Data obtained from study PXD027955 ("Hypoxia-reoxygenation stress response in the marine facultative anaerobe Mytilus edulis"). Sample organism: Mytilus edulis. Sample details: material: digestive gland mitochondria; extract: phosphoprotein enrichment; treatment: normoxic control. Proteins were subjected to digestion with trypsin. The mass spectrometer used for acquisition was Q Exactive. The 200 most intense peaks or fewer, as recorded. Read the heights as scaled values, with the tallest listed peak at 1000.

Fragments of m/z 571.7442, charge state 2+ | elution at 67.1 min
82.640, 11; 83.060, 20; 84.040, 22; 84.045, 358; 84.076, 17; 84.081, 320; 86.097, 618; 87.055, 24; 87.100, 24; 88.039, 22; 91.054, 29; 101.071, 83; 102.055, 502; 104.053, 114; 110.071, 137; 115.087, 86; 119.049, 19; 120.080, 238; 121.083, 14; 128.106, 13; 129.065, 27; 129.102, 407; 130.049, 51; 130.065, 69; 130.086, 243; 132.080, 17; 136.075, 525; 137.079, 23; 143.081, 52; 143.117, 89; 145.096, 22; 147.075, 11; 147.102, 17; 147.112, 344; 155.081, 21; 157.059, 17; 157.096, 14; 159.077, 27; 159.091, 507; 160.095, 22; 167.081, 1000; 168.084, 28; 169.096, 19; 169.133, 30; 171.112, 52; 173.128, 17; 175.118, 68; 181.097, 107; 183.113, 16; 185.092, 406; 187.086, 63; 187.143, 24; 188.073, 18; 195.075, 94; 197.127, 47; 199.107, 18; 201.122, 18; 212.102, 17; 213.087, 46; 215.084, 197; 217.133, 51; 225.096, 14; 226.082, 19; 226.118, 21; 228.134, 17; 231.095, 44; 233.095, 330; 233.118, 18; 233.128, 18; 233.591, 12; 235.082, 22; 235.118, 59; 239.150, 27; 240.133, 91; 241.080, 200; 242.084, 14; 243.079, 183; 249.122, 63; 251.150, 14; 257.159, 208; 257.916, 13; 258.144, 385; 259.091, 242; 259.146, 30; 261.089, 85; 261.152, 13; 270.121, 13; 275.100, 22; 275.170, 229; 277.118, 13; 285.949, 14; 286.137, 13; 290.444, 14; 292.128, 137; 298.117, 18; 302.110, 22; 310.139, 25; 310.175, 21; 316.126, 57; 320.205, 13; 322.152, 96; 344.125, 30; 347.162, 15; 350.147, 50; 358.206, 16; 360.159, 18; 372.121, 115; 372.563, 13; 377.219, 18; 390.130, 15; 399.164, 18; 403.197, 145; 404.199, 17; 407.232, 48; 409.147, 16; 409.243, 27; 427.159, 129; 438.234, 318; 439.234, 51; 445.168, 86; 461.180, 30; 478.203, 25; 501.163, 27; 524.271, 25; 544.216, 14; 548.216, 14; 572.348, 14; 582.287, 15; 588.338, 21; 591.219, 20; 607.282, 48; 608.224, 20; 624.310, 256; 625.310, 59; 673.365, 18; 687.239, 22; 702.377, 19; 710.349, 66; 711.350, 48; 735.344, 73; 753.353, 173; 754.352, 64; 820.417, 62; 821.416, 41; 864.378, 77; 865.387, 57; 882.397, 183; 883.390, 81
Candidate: EMEEWYQK
Estimated confidence: 99%
PTMs: none | Molecular formula: C51H71N11O17S | Matched intensity: 51% | Bond coverage: 6 of 7 | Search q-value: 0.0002 | Protein match: TFAM (MEDL_12468, A0A8S3QLQ9) | Location: 239-246 | Protein's organism: Mytilus edulis
Ion assignments: 84.045 -> E-H2O immonium, 84.081 -> K-NH3 immonium, 101.071 -> Q immonium, 102.055 -> a1+, 104.053 -> M immonium, 129.102 -> y1-H2O+, 130.086 -> y1-NH3+, 136.075 -> Y immonium, 137.079 -> Y immonium isotope, 147.112 -> y1+, 159.091 -> W immonium, 160.095 -> W immonium isotope, 233.095 -> a2+, 243.079 -> b2-H2O+, 257.159 -> y2-H2O+, 258.144 -> y2-NH3+, 259.146 -> y2-NH3+ isotope, 261.089 -> b2+, 275.170 -> y2+, 372.121 -> b3-H2O+, 390.130 -> b3+, 427.159 -> EEW-H2O internal, 438.234 -> y3+, 439.234 -> y3+ isotope, 445.168 -> EEW internal, 501.163 -> b4-H2O+, 607.282 -> y4-NH3+, 624.310 -> y4+, 625.310 -> y4+ isotope, 687.239 -> b5-H2O+, 735.344 -> y5-H2O+, 753.353 -> y5+, 754.352 -> y5+ isotope, 864.378 -> y6-H2O+, 865.387 -> y6-H2O+ isotope, 882.397 -> y6+